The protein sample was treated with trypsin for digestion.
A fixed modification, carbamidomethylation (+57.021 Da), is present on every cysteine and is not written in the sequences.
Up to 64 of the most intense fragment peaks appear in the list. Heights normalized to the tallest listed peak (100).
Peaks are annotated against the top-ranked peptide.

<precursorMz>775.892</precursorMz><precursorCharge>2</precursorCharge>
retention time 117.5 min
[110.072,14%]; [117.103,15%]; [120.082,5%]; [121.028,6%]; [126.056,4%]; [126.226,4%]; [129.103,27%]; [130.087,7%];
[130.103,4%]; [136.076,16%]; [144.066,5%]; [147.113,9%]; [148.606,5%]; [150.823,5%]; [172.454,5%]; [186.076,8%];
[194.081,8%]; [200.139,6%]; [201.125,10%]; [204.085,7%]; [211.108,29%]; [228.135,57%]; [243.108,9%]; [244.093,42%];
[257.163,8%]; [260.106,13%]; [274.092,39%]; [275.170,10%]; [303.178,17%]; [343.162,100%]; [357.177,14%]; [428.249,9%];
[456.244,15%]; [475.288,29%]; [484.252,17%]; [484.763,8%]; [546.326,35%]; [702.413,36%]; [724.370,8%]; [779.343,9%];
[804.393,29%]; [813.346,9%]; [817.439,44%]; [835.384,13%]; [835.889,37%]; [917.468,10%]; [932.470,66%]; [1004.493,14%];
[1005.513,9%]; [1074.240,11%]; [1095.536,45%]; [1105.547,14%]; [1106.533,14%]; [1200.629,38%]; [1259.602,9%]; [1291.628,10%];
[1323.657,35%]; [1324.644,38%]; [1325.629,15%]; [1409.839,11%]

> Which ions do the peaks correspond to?
y1 147.113
y2 275.170
y4 475.288
y5 546.326
y7 702.413
y8 817.439
y9 932.470
y10 1095.536
y12 1323.657
b2 228.135
b3 343.162
b4 456.244
y1-H2O 129.103
y1-NH3 130.087
y2-H2O 257.163
b2-NH3 211.108
a2 200.139
a4 428.249
internal-SL 201.125
internal-QD 244.093
internal-QDL 357.177
immonium Y 136.076

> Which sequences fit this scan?
VQDLYDN[+0.9840]GVASLQK
Chance of being right: 0.99

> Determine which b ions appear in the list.
b2, b3 and b4.